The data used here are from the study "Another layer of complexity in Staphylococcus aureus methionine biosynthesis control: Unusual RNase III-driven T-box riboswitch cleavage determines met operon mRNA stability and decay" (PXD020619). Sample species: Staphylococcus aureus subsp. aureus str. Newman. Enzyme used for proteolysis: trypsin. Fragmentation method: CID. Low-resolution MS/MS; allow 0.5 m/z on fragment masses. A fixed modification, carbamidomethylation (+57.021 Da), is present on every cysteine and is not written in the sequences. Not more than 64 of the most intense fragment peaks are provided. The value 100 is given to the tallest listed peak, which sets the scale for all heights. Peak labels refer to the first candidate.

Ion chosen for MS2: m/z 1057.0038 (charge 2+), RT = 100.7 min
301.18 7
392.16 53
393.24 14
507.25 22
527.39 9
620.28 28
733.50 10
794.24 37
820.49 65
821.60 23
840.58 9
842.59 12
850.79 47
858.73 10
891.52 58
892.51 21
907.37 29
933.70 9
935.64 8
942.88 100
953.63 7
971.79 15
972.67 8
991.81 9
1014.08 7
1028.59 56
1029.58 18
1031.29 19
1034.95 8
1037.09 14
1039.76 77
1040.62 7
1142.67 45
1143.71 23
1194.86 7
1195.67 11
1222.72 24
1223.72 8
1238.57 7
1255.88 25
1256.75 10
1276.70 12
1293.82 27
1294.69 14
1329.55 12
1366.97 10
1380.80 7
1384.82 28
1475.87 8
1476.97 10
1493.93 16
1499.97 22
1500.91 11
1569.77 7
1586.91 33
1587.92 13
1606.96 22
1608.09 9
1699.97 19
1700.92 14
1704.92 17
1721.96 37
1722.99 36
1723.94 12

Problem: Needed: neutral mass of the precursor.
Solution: Neutral mass = 2 × (m/z − 1.00728) = 2111.993 Da.

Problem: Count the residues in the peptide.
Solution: 19 residues.

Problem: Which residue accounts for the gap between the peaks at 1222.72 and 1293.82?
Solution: The gap equals 71.10 and corresponds to alanine (A), which has a residue mass of 71.04.

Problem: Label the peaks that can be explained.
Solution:
  301.18 b3
  392.16 y3
  393.24 y3 iso1
  507.25 y4
  527.39 b5
  620.28 y5
  733.50 y6
  794.24 y14²⁺
  820.49 y7
  821.60 y7 iso1
  840.58 b8-H2O
  850.79 y15²⁺
  891.52 y8
  892.51 y8 iso1
  907.37 y16²⁺
  933.70 y17-H2O²⁺
  942.88 y17²⁺
  953.63 b9-H2O
  1028.59 y9
  1029.58 y9 iso1
  1142.67 y10
  1143.71 y10 iso1
  1222.72 b11
  1223.72 b11 iso1
  1255.88 y11
  1256.75 y11 iso1
  1276.70 b12-NH3
  1293.82 b12
  1294.69 b12 iso1
  1380.80 b13
  1384.82 y12
  1475.87 b14-H2O
  1493.93 b14
  1499.97 y13
  1500.91 y13 iso1
  1569.77 y14-NH3
  1586.91 y14
  1587.92 y14 iso1
  1606.96 b15
  1608.09 b15 iso1
  1699.97 y15
  1700.92 y15 iso1
  1704.92 b16-NH3
  1721.96 b16
  1722.99 b16 iso1

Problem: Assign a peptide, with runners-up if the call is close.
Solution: NDAILSDELNHASIIDGCR
ID confidence: near certain

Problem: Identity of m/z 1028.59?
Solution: The identity of the m/z 1028.59 peak is y9: the last 9 residues (HASIIDGCR), charge 1+.